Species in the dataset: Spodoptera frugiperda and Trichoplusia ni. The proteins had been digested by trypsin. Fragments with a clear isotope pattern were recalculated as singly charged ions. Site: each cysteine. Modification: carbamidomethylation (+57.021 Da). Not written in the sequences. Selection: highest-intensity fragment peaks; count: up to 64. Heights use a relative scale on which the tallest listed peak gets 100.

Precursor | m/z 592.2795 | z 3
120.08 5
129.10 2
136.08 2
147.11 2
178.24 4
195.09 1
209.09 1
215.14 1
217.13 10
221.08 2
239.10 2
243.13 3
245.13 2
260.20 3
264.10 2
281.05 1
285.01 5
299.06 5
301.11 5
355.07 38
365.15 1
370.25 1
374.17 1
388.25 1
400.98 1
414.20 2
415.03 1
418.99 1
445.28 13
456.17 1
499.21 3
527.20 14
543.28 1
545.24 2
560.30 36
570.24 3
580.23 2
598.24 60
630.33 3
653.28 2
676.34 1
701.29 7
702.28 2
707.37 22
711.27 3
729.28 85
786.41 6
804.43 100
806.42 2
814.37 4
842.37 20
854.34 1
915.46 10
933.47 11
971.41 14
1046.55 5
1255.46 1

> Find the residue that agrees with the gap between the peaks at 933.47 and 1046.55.
The step is 113.08; leucine or isoleucine (L/I) has residue mass 113.08 and matches it.

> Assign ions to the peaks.
120.08 = F immonium, 129.10 = y1-H2O, 147.11 = y1, 195.09 = b2, 215.14 = internal-IE-CO, 243.13 = internal-IE, 245.13 = internal-MI, 260.20 = y2, 264.10 = b5(2+), 301.11 = internal-N[Deamidated]GQ, 365.15 = b7(2+), 370.25 = y3-H2O, 374.17 = internal-MIE, 388.25 = y3, 414.20 = internal-N[Deamidated]GQL, 445.28 = y4, 456.17 = b4, 499.21 = a5, 527.20 = b5, 543.28 = y5-NH3, 545.24 = internal-PFN[Deamidated]GQ, 560.30 = y5, 570.24 = a6, 580.23 = b6-H2O, 598.24 = b6, 701.29 = a7, 707.37 = y6, 711.27 = b7-H2O, 729.28 = b7, 804.43 = y7, 814.37 = a8, 842.37 = b8, 915.46 = y8-H2O, 933.47 = y8, 971.41 = b9, 1046.55 = y9

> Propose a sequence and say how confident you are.
HGTCAAMIEPFN[Deamidated]GQLK - 99%

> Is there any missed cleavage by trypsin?
Zero.

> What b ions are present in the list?
b2, b4, b5, b6, b7, b8 and b9.

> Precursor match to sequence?
By calculation the m/z is 592.2799, which means an error of -0.7 ppm.

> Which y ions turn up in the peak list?
y1, y2, y3, y4, y5, y6, y7, y8 and y9.